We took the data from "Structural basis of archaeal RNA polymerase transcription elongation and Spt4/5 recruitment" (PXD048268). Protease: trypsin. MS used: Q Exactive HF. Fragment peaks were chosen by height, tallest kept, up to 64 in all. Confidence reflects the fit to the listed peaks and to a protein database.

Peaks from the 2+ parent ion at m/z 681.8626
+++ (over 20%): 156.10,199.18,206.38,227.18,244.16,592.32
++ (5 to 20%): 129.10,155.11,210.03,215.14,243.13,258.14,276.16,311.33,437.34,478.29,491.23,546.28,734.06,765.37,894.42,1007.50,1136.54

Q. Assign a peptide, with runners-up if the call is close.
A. LLELENDFIEK
Match probability: 99%

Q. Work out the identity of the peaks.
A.
m/z 199.18: a2
m/z 227.18: b2
m/z 243.13: int(LE)
m/z 894.42: y7
m/z 1007.50: y8
m/z 1136.54: y9
m/z 765.37: y6
m/z 258.14: y2-18
m/z 215.14: int(LE-28)
m/z 276.16: y2
m/z 129.10: y1-18

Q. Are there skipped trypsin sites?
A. Missed sites: 0.

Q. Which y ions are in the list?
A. y2, y6, y7, y8 and y9.